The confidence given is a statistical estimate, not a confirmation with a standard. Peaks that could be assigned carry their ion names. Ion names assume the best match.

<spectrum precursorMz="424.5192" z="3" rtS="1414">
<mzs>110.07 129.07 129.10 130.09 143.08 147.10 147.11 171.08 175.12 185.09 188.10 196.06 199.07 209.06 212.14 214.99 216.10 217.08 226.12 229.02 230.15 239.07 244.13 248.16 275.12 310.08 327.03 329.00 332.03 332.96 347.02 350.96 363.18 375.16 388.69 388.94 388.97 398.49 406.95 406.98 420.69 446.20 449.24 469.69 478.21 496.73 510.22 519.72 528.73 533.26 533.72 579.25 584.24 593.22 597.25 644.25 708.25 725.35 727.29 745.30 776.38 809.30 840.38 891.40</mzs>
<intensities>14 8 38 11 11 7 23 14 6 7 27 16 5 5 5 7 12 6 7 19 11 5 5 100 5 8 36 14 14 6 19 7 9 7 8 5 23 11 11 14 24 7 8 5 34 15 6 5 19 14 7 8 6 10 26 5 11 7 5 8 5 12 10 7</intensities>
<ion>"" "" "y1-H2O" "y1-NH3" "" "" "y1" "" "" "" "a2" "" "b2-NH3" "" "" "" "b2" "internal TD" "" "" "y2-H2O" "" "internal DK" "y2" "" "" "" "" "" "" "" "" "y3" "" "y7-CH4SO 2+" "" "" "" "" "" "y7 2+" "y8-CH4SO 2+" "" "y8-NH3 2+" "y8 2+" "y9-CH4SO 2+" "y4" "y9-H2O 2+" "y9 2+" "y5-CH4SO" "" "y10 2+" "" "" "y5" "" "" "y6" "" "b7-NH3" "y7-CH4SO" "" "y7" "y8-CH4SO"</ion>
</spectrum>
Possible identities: {"NTTDDKSM[Oxidation]DTK": 0.99}
Elemental formula: C48H82N14O24S
Theoretical neutral mass: 1270.5347 Da
Bond coverage: 10 of 10
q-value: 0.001
From protein: Condensin complex subunit 2 (BRN1, P38170)
Observed mass: 1270.536 Da
Stretches of unproven order: none

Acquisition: The sample was taken from Saccharomyces cerevisiae. Purified proteins crosslinked with BS3 (or EDC/NHS), resolved by SDS-PAGE, bands reduced, alkylated, digested with GluC plus trypsin or trypsin only; EASY-Spray 50 cm C18 nanoLC, Orbitrap Fusion Lumos, high/high MS and MS2 in Orbitrap. Recorded for this sample: material: recombinant Sgo1 (350-590) with Ycg1 (6-932, delta 499-555)-Brn1 (384-529); treatment: BS3 crosslinking; extract: gel band, trypsin digest. Digestion enzyme: trypsin. Acquisition was done on Orbitrap Fusion Lumos.